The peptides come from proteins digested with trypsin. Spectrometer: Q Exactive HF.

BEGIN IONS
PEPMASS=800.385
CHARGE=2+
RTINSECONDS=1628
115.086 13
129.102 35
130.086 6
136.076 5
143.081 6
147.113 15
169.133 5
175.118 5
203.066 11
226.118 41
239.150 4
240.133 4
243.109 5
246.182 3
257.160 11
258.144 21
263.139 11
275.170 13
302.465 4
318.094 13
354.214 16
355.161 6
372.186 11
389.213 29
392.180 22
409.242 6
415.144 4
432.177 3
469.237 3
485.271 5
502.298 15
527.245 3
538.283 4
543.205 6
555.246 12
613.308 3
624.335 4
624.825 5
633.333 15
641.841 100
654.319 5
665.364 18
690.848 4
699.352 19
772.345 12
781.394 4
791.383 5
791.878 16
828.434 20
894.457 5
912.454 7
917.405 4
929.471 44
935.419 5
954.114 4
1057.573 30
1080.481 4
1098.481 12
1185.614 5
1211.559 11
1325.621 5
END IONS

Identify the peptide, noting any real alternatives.
* SDDPQKTYYLNQK (almost certain)

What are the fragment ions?
129.102 (y1-H2O), 130.086 (y1-NH3), 136.076 (Imm-Y), 147.113 (y1), 203.066 (b2), 226.118 (int PQ), 243.109 (int NQ), 257.160 (y2-H2O), 258.144 (y2-NH3), 275.170 (y2), 318.094 (b3), 354.214 (int PQK), 372.186 (y3-NH3), 389.213 (y3), 415.144 (b4), 469.237 (int DPQK), 485.271 (y4-NH3), 502.298 (y4), 543.205 (b5), 633.333 (y10-NH3(2+)), 641.841 (y10(2+)), 665.364 (y5), 690.848 (y11-NH3(2+)), 699.352 (y11(2+)), 772.345 (b7), 791.383 (precursor-H2O(2+)), 791.878 (precursor-NH3(2+)), 828.434 (y6), 912.454 (y7-NH3), 917.405 (b8-H2O), 929.471 (y7), 935.419 (b8), 1057.573 (y8), 1080.481 (b9-H2O), 1098.481 (b9), 1185.614 (y9), 1211.559 (b10), 1325.621 (b11)

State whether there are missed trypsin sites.
Missed sites: 1, after K6.

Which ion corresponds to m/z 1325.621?
The peak at m/z 1325.621 is the ion b11, which here means the first 11 residues (SDDPQKTYYLN), charge 1+.

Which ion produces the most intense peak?
m/z 641.841, ion y10(2+), the last 10 residues (PQKTYYLNQK), charge 2+.

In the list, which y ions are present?
y1, y2, y3, y4, y5, y6, y7, y8, y9, y10 and y11.